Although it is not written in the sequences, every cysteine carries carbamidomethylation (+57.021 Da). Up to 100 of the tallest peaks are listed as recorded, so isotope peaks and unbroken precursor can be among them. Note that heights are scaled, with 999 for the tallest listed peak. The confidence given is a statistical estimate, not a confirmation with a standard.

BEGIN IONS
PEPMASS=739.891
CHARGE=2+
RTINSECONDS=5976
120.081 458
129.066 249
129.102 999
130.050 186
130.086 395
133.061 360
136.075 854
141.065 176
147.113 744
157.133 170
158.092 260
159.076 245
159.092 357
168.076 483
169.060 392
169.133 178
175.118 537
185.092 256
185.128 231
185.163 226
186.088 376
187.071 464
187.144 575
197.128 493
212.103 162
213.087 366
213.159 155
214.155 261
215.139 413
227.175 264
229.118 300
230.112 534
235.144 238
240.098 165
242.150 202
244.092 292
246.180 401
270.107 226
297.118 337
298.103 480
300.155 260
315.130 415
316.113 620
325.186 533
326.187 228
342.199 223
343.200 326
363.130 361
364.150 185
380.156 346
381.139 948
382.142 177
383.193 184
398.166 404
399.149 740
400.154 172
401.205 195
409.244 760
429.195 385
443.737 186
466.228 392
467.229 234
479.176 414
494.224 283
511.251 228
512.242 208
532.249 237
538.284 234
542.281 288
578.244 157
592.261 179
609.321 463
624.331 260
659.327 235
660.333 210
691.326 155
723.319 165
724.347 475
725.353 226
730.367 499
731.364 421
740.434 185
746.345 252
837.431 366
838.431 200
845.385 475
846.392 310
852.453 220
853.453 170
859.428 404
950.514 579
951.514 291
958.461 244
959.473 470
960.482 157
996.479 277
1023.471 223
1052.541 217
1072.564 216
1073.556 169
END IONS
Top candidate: QGETILIDAEYVK (near certain, 99%)
Mods: none
Elemental formula: C66H107N15O23
Monoisotopic mass: 1477.7664 Da
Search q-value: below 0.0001
Source protein: ATP-dependent protease ATPase subunit HslU (hslU, B4F171)
Location: 417-429
Neutral mass: 1477.767 Da
Order taken from the database: Q1-G2, T4-I5
Ions assigned:
* 129.102 = y1-H2O
* 136.075 = imm(Y)
* 409.244 = y3
* 147.113 = y1
* 399.149 = b4-NH3
* 316.113 = int DAE
* 950.514 = y8
* 168.076 = b2-H2O
* 298.103 = b3-NH3
* 724.347 = y6
* 609.321 = y5
* 315.130 = b3
* 479.176 = int DAEY
* 398.166 = b4-H2O
* 246.180 = y2
* 130.086 = y1-NH3
* 169.060 = b2-NH3
* 429.195 = int IDAE
* 186.088 = b2
* 837.431 = y7
* 297.118 = b3-H2O
* 951.514 = y8 13C
* 624.331 = b6-H2O
* 300.155 = int IDA
* 158.092 = a2
* 538.284 = y4
* 511.251 = b5-H2O
* 725.353 = y6 13C
* 342.199 = int LID
* 852.453 = b8-H2O
* 838.431 = y7 13C
* 401.205 = int GETI
* 364.150 = int AEY
* 400.154 = b4-NH3 13C
* 853.453 = b8-H2O 13C

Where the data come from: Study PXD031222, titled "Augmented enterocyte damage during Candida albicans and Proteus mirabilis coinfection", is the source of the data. Species listed for the study: Candida albicans and Proteus mirabilis HI4320. The sample: strain: HI4320; medium: KBM cell culture medium; treatment: none (unconditioned medium); time: 5 h. Digestion protease: trypsin. The instrument used was Q Exactive HF.